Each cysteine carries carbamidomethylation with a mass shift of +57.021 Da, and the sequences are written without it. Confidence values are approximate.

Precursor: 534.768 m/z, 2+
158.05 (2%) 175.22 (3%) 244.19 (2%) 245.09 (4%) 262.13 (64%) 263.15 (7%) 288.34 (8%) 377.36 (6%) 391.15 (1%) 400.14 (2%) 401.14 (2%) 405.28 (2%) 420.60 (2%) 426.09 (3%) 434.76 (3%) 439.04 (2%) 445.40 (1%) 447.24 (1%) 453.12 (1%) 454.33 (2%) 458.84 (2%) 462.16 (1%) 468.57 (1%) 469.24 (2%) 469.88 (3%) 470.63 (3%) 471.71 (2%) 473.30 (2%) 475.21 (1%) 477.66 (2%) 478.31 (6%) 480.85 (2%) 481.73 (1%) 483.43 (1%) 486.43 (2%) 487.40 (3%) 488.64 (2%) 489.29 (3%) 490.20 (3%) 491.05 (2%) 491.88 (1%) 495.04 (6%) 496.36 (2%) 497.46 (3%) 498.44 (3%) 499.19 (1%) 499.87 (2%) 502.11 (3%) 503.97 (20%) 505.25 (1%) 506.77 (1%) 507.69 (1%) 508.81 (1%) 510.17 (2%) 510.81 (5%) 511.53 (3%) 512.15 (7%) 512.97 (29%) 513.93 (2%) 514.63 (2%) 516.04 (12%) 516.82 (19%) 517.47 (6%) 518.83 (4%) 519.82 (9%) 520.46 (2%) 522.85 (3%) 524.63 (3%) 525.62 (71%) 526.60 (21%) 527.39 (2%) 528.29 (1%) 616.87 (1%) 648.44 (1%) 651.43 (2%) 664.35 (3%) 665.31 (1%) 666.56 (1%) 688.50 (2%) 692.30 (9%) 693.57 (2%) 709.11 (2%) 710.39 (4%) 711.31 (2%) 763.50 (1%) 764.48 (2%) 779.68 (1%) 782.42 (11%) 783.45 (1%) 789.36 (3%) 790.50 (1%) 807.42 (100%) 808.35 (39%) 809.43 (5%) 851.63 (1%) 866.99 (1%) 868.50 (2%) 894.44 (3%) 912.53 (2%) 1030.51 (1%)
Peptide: LMSLGKPS[+79.9663]R, low, 60%; or LMS[+79.9663]LGKPSR, very low, 15%
Assignments for the first candidate: 807.42 (y7-NH3) | 525.62 (parent-H2O 2+) | 808.35 (y7-NH3 13C) | 478.31 (y8 2+) | 710.39 (b7-NH3) | 245.09 (b2) | 894.44 (b8) | 175.22 (y1) | 244.19 (y2-H3PO4) | 711.31 (b7-NH3 13C)

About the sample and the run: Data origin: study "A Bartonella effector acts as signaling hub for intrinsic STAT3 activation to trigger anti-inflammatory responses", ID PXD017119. The origin of the sample is Mus musculus. Sample conditions: strain: JAWS II; extract: TiO2 phosphopeptide enrichment. Source instrument: LTQ Orbitrap Elite. Fragment tolerance: 0.5 m/z.